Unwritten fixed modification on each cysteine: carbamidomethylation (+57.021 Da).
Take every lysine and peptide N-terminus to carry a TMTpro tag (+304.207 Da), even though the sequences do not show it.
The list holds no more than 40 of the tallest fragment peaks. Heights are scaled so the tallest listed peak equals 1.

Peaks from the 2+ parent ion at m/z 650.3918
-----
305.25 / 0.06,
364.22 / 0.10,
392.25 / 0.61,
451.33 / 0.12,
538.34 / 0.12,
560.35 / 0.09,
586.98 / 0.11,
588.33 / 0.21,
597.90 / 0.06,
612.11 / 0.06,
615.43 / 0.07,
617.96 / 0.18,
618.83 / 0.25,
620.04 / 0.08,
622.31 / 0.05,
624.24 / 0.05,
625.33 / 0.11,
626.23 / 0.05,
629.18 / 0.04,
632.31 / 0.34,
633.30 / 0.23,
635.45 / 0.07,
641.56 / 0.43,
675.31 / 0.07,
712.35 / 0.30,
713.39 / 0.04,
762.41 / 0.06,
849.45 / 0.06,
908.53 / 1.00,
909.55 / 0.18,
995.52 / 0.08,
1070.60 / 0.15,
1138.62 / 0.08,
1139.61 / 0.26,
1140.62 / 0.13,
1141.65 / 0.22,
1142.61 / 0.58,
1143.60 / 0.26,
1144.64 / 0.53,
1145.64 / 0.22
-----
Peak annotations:
y(1) 451.33
y(2) 538.34
y(3) 625.33
y(4) 712.35
y(6) 908.53
b(1) 392.25
b(3) 588.33
b(4) 675.31
b(5) 762.41
b(6) 849.45
a(1) 364.22
a(3) 560.35
p-H2O++ 641.56
y(3) isotope 626.23
y(4) isotope 713.39
y(6) isotope 909.55
Call: SPVSSSK (prob. 0.98)
Modified residues: only the fixed ones
Chemical formula: C44[13C]14H100N10[15N]4O18
Mass error: -0.0 ppm
Bond coverage: 5 of 6
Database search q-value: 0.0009
From protein: Nuclear receptor coactivator 6 (NCOA6, Q14686)
Protein positions: 1809-1815

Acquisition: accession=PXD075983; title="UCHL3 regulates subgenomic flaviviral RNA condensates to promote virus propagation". The origin of the sample is Homo sapiens. Sample details: strain: HEK293; material: streptavidin pulldown of cell lysate; extract: biotinylated proteins (BASU proximity labelling, streptavidin enrichment); mixed conditions: ZIKV sfRNA-BoxB or control RNA motif, Zika virus or mock infection. Protein digestion was performed with trypsin. The instrument in this experiment was Q Exactive HF; ions were fragmented by CID. Fragment m/z values are accurate only to about 0.5.